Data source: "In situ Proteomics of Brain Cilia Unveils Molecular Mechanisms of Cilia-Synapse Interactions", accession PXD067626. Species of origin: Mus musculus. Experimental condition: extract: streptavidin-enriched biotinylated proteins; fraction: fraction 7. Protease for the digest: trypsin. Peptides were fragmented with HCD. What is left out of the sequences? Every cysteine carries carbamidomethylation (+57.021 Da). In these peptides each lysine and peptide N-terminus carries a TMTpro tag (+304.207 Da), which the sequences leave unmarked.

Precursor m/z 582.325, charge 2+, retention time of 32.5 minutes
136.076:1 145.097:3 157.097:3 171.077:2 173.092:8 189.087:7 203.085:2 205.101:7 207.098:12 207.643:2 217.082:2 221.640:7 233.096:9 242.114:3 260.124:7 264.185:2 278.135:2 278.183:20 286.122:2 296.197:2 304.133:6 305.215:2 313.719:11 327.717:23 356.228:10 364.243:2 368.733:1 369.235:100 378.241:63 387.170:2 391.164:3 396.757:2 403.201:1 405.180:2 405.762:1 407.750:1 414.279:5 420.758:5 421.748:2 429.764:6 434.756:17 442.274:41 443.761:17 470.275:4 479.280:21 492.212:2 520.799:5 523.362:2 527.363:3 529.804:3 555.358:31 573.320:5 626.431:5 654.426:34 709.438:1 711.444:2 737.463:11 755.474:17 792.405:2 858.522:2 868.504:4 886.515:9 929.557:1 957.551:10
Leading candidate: HLVTMATS
Chance of being right: 99%
Modifications: only the fixed ones | Molecular formula: C44[13C]7H87N11[15N]2O15S | Monoisotopic mass: 1162.6341 Da | Matched intensity: 81% | Backbone bonds with an ion: 7 of 7 | Neutral mass: 1162.635 Da | Termini: one end was not made by the enzyme
Explained peaks: 145.097 [int. AT-CO] | 173.092 [int. AT] | 189.087 [y2-H2O] | 203.085 [int. MA] | 205.101 [int. TM-CO] | 207.098 [y2] | 233.096 [int. TM] | 260.124 [y3-H2O] | 278.135 [y3] | 286.122 [int. TMA-H2O] | 304.133 [int. TMA] | 305.215 [cleaved tag] | 369.235 [b4-H2O²⁺] | 378.241 [b4²⁺] | 391.164 [y4-H2O] | 403.201 [int. VTMA] | 405.180 [int. TMAT] | 414.279 [a1] | 434.756 [b5-H2O²⁺] | 442.274 [b1] | 443.761 [b5²⁺] | 470.275 [b6-H2O²⁺] | 479.280 [b6²⁺] | 492.212 [y5-H2O] | 520.799 [b7-H2O²⁺] | 527.363 [a2] | 529.804 [b7²⁺] | 555.358 [b2] | 573.320 [precursor-H2O²⁺] | 626.431 [a3] | 654.426 [b3] | 737.463 [b4-H2O] | 755.474 [b4] | 858.522 [a5] | 868.504 [b5-H2O] | 886.515 [b5] | 929.557 [a6] | 957.551 [b6]